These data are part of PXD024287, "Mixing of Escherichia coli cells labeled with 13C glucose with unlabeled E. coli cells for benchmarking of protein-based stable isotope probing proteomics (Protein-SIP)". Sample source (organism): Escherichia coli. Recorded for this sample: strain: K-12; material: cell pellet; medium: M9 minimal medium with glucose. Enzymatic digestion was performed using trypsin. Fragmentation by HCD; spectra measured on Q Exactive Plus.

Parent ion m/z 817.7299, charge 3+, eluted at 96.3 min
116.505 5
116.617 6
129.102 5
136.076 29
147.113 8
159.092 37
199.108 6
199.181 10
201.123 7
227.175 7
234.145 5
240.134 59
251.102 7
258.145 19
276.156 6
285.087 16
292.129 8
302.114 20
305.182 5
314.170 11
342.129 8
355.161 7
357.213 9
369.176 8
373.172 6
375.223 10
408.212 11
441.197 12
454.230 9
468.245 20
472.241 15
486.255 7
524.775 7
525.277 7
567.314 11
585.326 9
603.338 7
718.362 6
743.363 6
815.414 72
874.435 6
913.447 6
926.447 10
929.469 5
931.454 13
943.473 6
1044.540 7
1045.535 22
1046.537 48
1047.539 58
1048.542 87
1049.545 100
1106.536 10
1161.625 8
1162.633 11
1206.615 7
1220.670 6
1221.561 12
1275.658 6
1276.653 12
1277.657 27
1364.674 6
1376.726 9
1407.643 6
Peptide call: LITC(+57.02)ASEVGIWDYQPDEVVEK
Conf.: high
Modifications: carbamidomethylation on C4; Theoretical neutral mass: 2450.1675 Da; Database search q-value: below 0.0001; Measured neutral mass: 2450.168 Da; Stretches of unproven order: T3-V8, E17-V18
Identified fragments:
815.414 y7+
159.092 immonium W
136.076 immonium Y
258.145 y2-H2O+
472.241 y8++
931.454 b9+
1221.561 y10+
441.197 int. PDEV
408.212 y7++
1106.536 y9+
199.181 a2+
926.447 y8-NH3+
375.223 y3+
357.213 y3-H2O+
585.326 y5-H2O+
147.113 y1+
342.129 int. PDE
603.338 y5+
1044.540 b10+
227.175 b2+
1407.643 y11+
718.362 y6+
943.473 y8+
373.172 int. SEVG
874.435 b8+
913.447 b9-H2O+
276.156 y2+
129.102 y1-H2O+